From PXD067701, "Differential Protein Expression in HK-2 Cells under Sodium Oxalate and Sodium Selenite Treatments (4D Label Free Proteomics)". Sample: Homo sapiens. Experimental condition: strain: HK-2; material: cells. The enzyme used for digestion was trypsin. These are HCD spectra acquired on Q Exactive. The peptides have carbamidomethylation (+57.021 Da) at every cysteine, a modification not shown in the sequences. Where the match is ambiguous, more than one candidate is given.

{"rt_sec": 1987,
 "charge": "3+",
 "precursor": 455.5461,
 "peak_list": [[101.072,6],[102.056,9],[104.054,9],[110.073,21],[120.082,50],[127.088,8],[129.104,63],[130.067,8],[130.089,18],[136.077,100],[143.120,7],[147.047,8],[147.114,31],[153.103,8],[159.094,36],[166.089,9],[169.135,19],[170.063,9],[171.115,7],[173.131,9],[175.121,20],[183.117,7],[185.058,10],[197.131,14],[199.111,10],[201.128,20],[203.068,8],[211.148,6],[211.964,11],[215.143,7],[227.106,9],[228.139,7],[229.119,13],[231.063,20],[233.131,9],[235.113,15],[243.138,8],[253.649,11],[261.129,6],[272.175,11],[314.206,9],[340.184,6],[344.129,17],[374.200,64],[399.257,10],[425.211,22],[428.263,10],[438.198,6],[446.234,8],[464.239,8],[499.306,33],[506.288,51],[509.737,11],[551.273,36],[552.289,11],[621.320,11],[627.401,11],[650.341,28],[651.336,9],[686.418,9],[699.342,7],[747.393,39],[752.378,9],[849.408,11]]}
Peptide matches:
1. DDVWPMDPHPR [99%]
Monoisotopic mass: 1363.5979 Da; Error: +13.6 ppm; Intensity explained: 24%; Bond coverage: 6 of 10; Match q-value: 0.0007; Measured neutral mass: 1363.616 Da; Specificity: one end was not made by the enzyme
Fragment annotation: 104.05 = imm M, 110.07 = imm H, 159.09 = imm W, 175.12 = y1, 203.07 = a2, 231.06 = b2, 253.65 = y4++, 272.18 = y2, 344.13 = PMD internal, 425.21 = y7++, 506.29 = y4, 509.74 = y8-NH3++, 621.32 = y5, 849.41 = y7